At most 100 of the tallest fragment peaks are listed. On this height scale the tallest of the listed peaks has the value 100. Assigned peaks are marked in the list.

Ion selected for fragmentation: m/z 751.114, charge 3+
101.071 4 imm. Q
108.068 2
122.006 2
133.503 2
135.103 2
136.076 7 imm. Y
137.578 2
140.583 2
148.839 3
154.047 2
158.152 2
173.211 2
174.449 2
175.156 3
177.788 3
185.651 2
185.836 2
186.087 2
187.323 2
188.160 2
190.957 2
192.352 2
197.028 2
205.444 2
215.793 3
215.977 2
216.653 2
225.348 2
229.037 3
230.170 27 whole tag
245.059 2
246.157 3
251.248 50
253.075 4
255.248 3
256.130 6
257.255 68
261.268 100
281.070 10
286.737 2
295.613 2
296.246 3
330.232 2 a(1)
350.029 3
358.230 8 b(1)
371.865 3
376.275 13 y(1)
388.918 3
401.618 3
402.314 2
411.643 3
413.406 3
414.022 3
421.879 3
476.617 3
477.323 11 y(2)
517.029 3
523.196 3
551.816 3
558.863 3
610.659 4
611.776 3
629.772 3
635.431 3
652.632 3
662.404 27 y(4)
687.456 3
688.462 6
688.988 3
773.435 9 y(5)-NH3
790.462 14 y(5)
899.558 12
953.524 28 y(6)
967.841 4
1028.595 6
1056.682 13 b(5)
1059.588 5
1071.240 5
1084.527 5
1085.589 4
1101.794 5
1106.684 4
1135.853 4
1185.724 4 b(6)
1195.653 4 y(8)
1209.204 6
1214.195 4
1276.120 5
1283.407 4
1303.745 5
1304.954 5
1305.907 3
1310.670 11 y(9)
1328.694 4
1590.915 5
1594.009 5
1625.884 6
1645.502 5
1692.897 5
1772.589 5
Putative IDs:
1. [+229.1629]-QLK[+229.1629]LDEIYQGQTK[+229.1629], confident
Modified residues: a TMT 6/10/11-plex tag on the N-terminus, a TMT 6/10/11-plex tag on K3 and a TMT 6/10/11-plex tag on K13; Formula: C93[13C]12H174N21[15N]3O29; Calculated monoisotopic mass: 2250.3192 Da; Share of listed intensity explained: 27%; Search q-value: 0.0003; Protein's organism: Mytilus galloprovincialis; Order not fixed by the main ion series: L2-L4, G10-Q11

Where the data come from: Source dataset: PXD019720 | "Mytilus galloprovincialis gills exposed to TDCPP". The biological source of the sample is Mytilus galloprovincialis. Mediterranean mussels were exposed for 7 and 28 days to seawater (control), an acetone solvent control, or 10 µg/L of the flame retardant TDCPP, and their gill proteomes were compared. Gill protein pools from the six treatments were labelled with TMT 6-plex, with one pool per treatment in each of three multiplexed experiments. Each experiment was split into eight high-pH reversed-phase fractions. Experimental condition: run type: fraction series; material: gills; mixed conditions: control, solvent control (acetone) and TDCPP 10 µg/L at 7 and 28 days; extract: high pH reversed-phase peptide fraction; fraction: fraction 5. Protease for the digest: trypsin. Instrument used: LTQ Orbitrap Elite.